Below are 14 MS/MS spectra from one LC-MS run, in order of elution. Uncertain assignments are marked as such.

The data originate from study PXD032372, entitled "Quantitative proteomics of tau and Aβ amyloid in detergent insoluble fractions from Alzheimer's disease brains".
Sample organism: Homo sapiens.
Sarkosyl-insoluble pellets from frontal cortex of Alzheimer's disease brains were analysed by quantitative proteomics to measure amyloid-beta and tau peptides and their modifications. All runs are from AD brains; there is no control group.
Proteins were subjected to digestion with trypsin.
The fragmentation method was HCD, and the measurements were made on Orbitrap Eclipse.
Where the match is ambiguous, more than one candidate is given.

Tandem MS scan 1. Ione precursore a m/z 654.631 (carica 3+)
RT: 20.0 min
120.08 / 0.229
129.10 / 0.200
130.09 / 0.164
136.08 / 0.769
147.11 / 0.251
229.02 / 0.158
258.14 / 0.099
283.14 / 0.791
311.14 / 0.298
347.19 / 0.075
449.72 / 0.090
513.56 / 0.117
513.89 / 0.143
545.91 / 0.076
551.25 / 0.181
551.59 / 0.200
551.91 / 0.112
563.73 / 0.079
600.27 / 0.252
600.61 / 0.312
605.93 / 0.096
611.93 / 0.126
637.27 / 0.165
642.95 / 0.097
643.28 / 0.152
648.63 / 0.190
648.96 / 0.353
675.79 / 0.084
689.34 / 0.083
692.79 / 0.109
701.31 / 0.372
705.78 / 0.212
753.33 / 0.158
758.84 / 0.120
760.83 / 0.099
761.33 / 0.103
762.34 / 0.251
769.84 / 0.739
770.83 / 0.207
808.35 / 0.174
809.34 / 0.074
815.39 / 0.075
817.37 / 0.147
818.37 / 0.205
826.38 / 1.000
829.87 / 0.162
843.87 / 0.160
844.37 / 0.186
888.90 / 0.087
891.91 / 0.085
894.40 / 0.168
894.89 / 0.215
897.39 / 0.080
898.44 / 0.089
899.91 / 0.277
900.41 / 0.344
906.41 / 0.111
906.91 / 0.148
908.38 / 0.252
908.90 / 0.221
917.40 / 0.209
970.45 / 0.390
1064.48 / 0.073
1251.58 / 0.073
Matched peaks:
- 147.11: y1
- 347.19: y3
- 898.44: y7
- 449.72: y7 2+
- 701.31: y11 2+
- 769.84: y12 2+
- 513.56: y12 3+
- 826.38: y13 2+
- 551.25: y13 3+
- 899.91: y14 2+
- 600.27: y14 3+
- 311.14: b2
- 689.34: b5
- 808.35: b12 2+
- 843.87: b13 2+
- 908.38: b14 2+
- 129.10: y1-H2O
- 130.09: y1-NH3
- 258.14: y2-H2O
- 692.79: y11-NH3 2+
- 760.83: y12-H2O 2+
- 761.33: y12-NH3 2+
- 817.37: y13-H2O 2+
- 283.14: a2
- 648.63: p-H2O 3+
- 648.96: p-NH3 3+
- 120.08: imm F
- 136.08: imm Y
- 513.89: y12 3+ isotope
- 551.59: y13 3+ isotope
- 600.61: y14 3+ isotope
- 844.37: b13 2+ isotope
- 900.41: y14 2+ isotope
Suggested sequence: YFLHQSHEEREHAEK with a sodium ion in place of a proton (+21.982 Da); the site is not settled
Confidence: 90%

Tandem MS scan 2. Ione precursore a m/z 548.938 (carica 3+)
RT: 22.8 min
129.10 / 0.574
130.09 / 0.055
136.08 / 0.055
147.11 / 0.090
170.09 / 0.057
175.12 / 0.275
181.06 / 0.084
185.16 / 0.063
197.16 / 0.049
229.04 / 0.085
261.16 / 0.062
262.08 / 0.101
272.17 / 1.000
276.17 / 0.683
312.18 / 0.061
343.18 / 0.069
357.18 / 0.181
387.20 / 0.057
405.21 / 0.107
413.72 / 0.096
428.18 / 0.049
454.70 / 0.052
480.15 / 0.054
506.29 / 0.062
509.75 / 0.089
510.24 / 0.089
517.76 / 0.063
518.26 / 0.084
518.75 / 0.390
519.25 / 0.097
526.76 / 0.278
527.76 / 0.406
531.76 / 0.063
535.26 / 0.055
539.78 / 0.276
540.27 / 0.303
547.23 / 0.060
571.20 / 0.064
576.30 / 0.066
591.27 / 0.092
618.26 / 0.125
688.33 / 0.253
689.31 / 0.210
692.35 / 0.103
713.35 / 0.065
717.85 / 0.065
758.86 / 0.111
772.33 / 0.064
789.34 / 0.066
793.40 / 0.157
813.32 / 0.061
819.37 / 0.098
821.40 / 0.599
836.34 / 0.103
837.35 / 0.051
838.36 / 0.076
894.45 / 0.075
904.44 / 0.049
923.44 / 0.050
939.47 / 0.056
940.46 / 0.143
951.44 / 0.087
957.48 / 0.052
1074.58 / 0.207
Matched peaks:
- 147.11: y1
- 261.16: y2
- 591.27: y5
- 688.33: y6
- 819.37: y7
- 535.26: y9 2+
- 758.86: y14 2+
- 576.30: b6
- 713.35: b7
- 357.18: b7 2+
- 413.72: b8 2+
- 957.48: b9
- 129.10: y1-H2O
- 130.09: y1-NH3
- 405.21: b8-NH3 2+
- 939.47: b9-H2O
- 940.46: b9-NH3
Suggested sequence: KSSSSVHLMPQSN[+0.9840]NK
Confidence: 50%
Other contenders: KSSSSVHLMPQ[+0.9840]SNNK (30%); KSSSSVHLMPQSNN[+0.9840]K (15%)

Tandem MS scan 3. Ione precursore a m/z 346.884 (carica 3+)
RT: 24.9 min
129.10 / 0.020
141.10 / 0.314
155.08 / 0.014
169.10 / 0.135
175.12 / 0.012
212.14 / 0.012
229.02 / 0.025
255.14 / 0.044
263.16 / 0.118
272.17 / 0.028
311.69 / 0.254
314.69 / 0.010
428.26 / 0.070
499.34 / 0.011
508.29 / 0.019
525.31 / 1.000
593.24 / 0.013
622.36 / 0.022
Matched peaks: none
Suggested sequence: no confident match

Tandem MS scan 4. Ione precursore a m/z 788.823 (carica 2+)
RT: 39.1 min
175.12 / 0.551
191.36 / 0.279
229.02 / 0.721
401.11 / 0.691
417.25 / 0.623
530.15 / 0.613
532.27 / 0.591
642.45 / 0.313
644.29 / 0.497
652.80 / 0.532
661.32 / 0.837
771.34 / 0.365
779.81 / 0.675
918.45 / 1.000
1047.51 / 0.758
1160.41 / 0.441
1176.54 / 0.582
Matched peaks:
- 175.12: y1
- 417.25: y3
- 532.27: y4
- 661.32: y5
- 918.45: y7
- 1047.51: y8
- 1176.54: y9
- 644.29: y10 2+
- 401.11: b3
- 1160.41: b9
- 779.81: p-H2O 2+
Suggested sequence: C[+57.0215]EQ[-17.0265]EEEKEDLER
Confidence: 75%

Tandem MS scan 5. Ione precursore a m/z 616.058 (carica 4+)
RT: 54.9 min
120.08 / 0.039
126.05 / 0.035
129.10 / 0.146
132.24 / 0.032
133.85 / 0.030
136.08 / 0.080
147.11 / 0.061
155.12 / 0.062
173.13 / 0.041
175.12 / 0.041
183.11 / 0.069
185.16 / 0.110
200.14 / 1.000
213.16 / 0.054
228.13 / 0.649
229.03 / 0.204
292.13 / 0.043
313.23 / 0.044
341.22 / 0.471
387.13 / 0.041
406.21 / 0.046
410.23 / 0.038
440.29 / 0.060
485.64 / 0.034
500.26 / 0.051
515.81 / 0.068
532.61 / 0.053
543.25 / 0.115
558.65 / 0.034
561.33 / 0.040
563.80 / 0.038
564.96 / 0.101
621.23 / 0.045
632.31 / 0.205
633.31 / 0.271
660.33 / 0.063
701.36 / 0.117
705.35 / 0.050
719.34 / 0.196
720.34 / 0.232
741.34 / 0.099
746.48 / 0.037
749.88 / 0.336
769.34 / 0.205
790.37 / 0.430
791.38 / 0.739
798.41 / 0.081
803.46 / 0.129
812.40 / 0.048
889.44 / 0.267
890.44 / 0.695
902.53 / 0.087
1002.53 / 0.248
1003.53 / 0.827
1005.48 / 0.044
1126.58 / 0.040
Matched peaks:
- 175.12: y1
- 705.35: y7
- 1005.48: y9
- 701.36: y13 2+
- 749.88: y14 2+
- 500.26: y14 3+
- 798.41: y15 2+
- 532.61: y15 3+
- 564.96: y16 3+
- 543.25: b5
- 769.34: b7
- 136.08: imm Y
Suggested sequence: EREAGPEPPPPLSVYHN[+0.9840]GTGTVR
Confidence: 70%

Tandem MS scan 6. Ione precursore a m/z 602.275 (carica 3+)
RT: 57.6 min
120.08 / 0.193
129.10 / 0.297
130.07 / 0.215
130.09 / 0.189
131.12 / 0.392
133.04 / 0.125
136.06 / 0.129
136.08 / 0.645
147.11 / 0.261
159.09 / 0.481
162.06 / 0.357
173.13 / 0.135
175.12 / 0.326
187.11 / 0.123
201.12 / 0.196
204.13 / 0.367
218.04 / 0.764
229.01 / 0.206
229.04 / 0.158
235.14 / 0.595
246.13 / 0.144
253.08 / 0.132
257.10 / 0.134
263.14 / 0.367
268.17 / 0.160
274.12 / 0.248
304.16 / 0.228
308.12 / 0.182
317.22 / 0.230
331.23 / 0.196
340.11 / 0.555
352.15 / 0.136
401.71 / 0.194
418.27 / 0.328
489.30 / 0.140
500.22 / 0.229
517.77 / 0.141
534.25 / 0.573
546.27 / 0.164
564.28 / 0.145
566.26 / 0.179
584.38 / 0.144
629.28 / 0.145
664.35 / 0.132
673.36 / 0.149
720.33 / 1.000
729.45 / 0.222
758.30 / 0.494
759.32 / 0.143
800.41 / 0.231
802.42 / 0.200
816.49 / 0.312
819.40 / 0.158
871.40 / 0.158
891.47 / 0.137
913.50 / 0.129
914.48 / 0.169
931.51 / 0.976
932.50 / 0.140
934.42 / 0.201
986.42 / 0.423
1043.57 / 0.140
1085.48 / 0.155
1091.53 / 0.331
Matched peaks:
- 175.12: y1
- 304.16: y2
- 534.25: y4
- 720.33: y5
- 819.40: y6
- 934.42: y7
- 500.22: b4
- 629.28: b5
- 758.30: b6
- 871.40: b7
- 986.42: b8
- 1085.48: b9
- 352.15: y5-NH3 2+
- 136.08: imm Y
- 159.09: imm W
Suggested sequence: AYHQEEIDVWTEER
Confidence: 99%
Mods: none; Bonds covered: 9 of 13; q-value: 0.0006

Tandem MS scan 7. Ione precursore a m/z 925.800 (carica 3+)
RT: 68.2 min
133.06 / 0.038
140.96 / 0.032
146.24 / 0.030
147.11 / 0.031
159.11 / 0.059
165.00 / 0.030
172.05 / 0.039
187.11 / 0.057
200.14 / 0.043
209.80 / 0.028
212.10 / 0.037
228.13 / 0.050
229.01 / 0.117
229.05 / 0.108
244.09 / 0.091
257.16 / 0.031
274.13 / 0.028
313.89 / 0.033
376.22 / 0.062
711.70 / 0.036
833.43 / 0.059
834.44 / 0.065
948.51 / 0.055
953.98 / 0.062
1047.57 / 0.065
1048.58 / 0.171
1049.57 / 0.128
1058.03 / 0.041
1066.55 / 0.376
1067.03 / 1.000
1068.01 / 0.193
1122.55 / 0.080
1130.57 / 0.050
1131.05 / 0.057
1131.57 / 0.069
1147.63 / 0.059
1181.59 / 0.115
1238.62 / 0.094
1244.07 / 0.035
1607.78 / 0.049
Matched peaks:
- 1048.58: y9
- 953.98: y18 2+
- 1067.03: y20 2+
- 1131.05: y21 2+
- 1181.59: y22 2+
- 1238.62: y23 2+
- 187.11: b2
- 1058.03: y20-H2O 2+
- 1122.55: y21-NH3 2+
- 159.11: a2
- 244.09: int N[+0.9840]AG
Suggested sequence: SVLNTQPEQTN[+0.9840]AGEVASSLSSTEIRR
Confidence: 60%
Other contenders: SVLNTQPEQ[+0.9840]TNAGEVASSLSSTEIRR (20%)

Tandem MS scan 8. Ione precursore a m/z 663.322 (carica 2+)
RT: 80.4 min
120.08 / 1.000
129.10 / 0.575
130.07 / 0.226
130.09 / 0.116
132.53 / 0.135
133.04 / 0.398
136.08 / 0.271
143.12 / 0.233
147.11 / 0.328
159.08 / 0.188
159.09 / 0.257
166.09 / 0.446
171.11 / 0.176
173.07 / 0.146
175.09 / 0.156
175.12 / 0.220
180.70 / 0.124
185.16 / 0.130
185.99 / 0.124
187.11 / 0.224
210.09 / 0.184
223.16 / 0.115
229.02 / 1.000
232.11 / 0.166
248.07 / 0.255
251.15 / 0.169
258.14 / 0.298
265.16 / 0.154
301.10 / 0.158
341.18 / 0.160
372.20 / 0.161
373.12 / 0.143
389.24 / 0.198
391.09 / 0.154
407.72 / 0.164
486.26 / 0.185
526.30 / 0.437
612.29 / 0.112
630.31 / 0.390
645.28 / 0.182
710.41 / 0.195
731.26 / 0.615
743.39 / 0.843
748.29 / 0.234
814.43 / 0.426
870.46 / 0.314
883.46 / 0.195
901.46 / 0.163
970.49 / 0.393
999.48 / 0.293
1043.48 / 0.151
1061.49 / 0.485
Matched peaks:
- 166.09: y1
- 265.16: y2
- 258.14: b2
- 486.26: b4
- 630.31: b6
- 743.39: b7
- 372.20: b7 2+
- 814.43: b8
- 407.72: b8 2+
- 901.46: b9
- 1061.49: b10
- 883.46: b9-H2O
- 1043.48: b10-H2O
- 120.08: imm F
- 133.04: imm C(cam)
Suggested sequence: KEDISGIASC[+57.0215]VF
Confidence: 99%
Mods: carbamidomethylation on C10; Bonds covered: 8 of 11; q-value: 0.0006

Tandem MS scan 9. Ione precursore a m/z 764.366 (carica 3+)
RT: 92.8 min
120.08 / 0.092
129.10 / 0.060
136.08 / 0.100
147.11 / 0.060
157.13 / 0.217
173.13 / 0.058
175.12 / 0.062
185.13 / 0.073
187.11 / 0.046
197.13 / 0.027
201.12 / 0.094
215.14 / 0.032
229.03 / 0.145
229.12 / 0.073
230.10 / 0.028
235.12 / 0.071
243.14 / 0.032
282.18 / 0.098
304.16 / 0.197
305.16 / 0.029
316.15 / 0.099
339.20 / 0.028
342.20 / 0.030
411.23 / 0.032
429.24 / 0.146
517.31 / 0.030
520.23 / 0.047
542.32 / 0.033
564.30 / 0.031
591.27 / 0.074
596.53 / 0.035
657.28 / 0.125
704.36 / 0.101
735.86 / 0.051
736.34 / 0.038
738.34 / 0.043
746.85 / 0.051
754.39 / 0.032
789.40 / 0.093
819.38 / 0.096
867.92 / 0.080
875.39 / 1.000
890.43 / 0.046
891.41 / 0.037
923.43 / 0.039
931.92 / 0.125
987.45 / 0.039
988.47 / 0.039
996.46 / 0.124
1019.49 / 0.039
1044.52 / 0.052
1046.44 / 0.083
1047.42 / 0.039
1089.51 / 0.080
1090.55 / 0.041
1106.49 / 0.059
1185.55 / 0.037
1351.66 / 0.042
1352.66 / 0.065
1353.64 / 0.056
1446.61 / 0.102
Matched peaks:
- 175.12: y1
- 304.16: y2
- 520.23: y4
- 591.27: y5
- 704.36: y6
- 819.38: y7
- 890.43: y8
- 746.85: y14 2+
- 875.39: y16 2+
- 931.92: y17 2+
- 996.46: y18 2+
- 1089.51: y20 2+
- 201.12: b2
- 429.24: b4
- 542.32: b5
- 738.34: y14-NH3 2+
- 923.43: y17-NH3 2+
- 987.45: y18-H2O 2+
- 282.18: b3-H2O
- 411.23: b4-H2O
- 173.13: a2
- 157.13: int LA-CO
- 185.13: int LA
- 187.11: int SV
- 215.14: int EI-CO
- 229.12: int VE
- 243.14: int EI
- 316.15: int SVE
- 342.20: int VEI
Suggested sequence: LSVEIPC[+57.0215]PPAVSEADLATDER and a sodium ion in place of a proton (+21.982 Da), position not fixed by the fragments
Confidence: 90%

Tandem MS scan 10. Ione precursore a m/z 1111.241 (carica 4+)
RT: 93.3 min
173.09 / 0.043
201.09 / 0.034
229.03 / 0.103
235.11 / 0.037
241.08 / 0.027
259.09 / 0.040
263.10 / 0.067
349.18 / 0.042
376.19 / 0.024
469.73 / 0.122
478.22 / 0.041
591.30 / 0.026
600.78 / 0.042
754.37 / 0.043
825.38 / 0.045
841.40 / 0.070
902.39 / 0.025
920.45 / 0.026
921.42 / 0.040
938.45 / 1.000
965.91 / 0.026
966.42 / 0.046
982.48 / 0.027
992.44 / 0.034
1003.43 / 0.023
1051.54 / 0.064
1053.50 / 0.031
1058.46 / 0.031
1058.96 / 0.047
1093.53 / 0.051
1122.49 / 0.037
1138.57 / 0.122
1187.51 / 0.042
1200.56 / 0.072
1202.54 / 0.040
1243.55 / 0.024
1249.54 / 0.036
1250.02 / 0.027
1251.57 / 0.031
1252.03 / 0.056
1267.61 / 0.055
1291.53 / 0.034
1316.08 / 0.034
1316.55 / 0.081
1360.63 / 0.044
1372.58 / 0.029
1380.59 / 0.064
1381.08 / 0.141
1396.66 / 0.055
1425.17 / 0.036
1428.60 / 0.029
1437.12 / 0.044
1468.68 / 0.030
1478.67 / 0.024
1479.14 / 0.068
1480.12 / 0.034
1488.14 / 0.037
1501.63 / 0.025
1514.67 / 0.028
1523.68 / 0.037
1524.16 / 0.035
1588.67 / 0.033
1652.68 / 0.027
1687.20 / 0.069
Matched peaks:
- 349.18: y3
- 478.22: y4
- 591.30: y5
- 754.37: y6
- 841.40: y7
- 938.45: y8
- 469.73: y8 2+
- 1051.54: y9
- 1138.57: y10
- 1267.61: y11
- 1396.66: y12
- 263.10: b2
- 376.19: b3
- 982.48: b8
- 1053.50: b9
- 1200.56: b10
- 600.78: b10 2+
- 966.42: b16 2+
- 1058.96: b18 2+
- 1187.51: b20 2+
- 1252.03: b21 2+
- 1316.55: b22 2+
- 1381.08: b23 2+
- 1488.14: b25 2+
- 992.44: b25 3+
- 1523.68: b26 2+
- 1652.68: b28 2+
- 920.45: y8-H2O
- 921.42: y8-NH3
- 1372.58: b23-NH3 2+
- 1428.60: b24-H2O 2+
- 1479.14: b25-H2O 2+
- 1514.67: b26-H2O 2+
- 1687.20: b29-H2O 2+
- 235.11: a2
- 173.09: int TA
- 201.09: int AE
- 241.08: int EE-H2O
- 259.09: int EE
Suggested sequence: DFLPEKHDAFPC[+57.0215]SEEQ[+0.9840]GQQEEEELTAEESLPSYLESSR
Confidence: 30%
Other contenders: DFLPEKHDAFPC[+57.0215]SEEQGQQ[+0.9840]EEEELTAEESLPSYLESSR (20%); DFLPEKHDAFPC[+57.0215]SEEQGQ[+0.9840]QEEEELTAEESLPSYLESSR (15%); DFLPEKHDAFPC[+57.0215]SEEQGQQEEEELTAEESLPSYLESSR via the M+1 peak (15%)

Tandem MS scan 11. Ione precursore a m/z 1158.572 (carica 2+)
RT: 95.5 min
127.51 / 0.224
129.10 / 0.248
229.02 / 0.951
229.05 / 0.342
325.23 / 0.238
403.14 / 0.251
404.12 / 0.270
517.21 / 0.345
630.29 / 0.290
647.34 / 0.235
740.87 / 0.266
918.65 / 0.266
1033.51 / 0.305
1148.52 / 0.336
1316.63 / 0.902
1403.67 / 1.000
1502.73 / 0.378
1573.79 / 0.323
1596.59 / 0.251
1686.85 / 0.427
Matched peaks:
- 647.34: y6
- 1033.51: y10
- 1148.52: y11
- 1316.63: y13
- 1403.67: y14
- 1502.73: y15
- 1573.79: y16
- 1686.85: y17
- 404.12: b3
- 517.21: b4
- 630.29: b5
- 129.10: y1-H2O
Suggested sequence: ENC[+57.0215]LILAVSPAN[+0.9840]SDLANSDALK
Confidence: 90%
Mods: carbamidomethylation on C3 and deamidation on N12; Bonds covered: 10 of 21; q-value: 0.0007

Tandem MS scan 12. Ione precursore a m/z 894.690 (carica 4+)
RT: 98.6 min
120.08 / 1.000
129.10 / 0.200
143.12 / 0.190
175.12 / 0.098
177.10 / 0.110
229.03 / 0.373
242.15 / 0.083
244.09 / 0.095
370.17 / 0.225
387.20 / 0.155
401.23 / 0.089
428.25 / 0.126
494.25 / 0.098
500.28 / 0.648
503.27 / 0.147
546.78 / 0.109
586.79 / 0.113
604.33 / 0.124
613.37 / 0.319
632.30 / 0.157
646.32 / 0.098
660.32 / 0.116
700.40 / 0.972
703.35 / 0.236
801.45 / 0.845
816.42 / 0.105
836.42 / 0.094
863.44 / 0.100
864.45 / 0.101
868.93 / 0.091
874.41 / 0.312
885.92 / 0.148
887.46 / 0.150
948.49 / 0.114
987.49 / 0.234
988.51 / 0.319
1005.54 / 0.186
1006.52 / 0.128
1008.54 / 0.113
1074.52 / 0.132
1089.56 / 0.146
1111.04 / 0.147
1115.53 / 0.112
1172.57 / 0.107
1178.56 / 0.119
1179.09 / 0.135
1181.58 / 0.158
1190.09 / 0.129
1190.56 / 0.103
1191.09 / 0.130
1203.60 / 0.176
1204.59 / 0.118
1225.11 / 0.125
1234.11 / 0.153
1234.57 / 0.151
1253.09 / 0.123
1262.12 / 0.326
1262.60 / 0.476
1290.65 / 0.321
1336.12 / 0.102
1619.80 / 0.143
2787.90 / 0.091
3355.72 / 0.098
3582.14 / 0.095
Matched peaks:
- 175.12: y1
- 428.25: b4
- 874.41: b8
- 987.49: b9
- 494.25: b9 2+
- 1115.53: b10
- 1172.57: b11
- 586.79: b11 2+
- 660.32: b12 2+
- 1111.04: b20 2+
- 1190.09: b22 2+
- 1262.12: b24 2+
- 1181.58: b22-NH3 2+
- 1253.09: b24-H2O 2+
- 120.08: imm F
Suggested sequence: KLADQC[+57.0215]TGLQGFLVFH[+57.0215]SFGGGTGSGFTSLLMER
Confidence: 25%
Other contenders: KLADQC[+57.0215]TGLQGFLVFHSFGGGTGSGFTSLLME[+57.0215]R (5%)

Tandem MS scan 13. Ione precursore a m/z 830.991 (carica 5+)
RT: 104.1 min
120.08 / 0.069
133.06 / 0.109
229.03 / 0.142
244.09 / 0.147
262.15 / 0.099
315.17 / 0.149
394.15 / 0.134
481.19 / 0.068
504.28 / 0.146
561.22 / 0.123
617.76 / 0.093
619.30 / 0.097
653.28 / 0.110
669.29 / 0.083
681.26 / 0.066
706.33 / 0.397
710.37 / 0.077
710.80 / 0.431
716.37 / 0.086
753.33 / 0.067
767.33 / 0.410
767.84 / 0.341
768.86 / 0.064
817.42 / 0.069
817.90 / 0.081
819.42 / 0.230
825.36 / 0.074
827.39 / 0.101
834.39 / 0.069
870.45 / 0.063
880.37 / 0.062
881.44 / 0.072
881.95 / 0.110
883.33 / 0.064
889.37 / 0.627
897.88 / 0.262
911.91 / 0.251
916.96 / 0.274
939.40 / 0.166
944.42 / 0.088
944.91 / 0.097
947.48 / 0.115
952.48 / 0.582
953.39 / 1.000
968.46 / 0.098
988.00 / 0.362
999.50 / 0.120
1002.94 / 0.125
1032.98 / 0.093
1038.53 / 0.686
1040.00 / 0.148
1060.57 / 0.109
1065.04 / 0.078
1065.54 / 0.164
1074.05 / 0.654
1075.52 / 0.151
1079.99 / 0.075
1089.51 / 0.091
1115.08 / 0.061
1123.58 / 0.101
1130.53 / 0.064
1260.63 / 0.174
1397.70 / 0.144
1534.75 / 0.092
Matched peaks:
- 262.15: y2
- 504.28: y4
- 619.30: y5
- 706.33: y6
- 819.42: y7
- 947.48: y8
- 1060.57: y9
- 1260.63: y11
- 1397.70: y12
- 1534.75: y13
- 817.42: y14 2+
- 881.44: y15 2+
- 916.96: y16 2+
- 952.48: y17 2+
- 988.00: y18 2+
- 1038.53: y19 2+
- 1074.05: y20 2+
- 716.37: y20 3+
- 1123.58: y21 2+
- 394.15: b3
- 481.19: b4
- 883.33: b8
- 561.22: b10 2+
- 617.76: b11 2+
- 653.28: b12 2+
- 710.80: b13 2+
- 767.33: b14 2+
- 889.37: b16 2+
- 953.39: b17 2+
- 1002.94: b18 2+
- 1065.04: y20-H2O 2+
- 1065.54: y20-NH3 2+
- 1115.08: y21-NH3 2+
- 880.37: b16-H2O 2+
- 827.39: p-H2O 5+
- 244.09: int DQ
- 315.17: int ATAA
Suggested sequence: C[+39.9949]IHSGTDETHLADLEDQVATAAAQVHHAELQISDIESR
Confidence: 70%

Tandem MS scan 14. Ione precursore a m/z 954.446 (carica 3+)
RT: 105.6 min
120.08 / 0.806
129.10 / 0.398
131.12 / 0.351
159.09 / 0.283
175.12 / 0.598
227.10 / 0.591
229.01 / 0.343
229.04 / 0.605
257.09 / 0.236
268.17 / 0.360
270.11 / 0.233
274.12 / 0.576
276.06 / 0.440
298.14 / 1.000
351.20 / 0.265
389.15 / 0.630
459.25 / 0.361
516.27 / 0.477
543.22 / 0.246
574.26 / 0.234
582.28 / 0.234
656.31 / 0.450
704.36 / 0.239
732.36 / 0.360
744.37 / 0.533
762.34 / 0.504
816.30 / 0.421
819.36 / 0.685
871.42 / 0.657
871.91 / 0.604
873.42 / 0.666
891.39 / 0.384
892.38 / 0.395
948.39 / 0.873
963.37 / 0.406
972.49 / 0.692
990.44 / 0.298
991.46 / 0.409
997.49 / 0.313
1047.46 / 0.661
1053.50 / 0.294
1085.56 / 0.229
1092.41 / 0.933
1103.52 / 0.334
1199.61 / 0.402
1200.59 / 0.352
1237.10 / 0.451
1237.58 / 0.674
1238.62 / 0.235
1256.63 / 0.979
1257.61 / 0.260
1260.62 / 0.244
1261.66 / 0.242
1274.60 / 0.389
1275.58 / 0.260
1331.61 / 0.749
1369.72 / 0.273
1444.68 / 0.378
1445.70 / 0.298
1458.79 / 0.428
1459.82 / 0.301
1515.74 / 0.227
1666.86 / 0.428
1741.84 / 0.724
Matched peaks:
- 175.12: y1
- 459.25: y3
- 574.26: y4
- 762.34: y6
- 948.39: y7
- 1047.46: y8
- 1274.60: y10
- 1331.61: y11
- 1444.68: y12
- 1515.74: y13
- 1741.84: y15
- 871.42: y15 2+
- 1103.52: y19 2+
- 1237.10: y22 2+
- 274.12: b2
- 389.15: b3
- 543.22: b5
- 656.31: b6
- 991.46: b9
- 268.17: int PGL
- 270.11: int DPG
- 298.14: int PEA
- 120.08: imm F
Suggested sequence: IC[+57.0215]DPGLTSFEPEALGNLVE[+57.0215]GMDFHR
Confidence: 45%
Other contenders: IC[+57.0215]DPGLTSFEPEALGNLVEGMDFH[+57.0215]R (15%); IC[+57.0215]DPGLTSFEPEALGNLVEGMD[+57.0215]FHR (5%)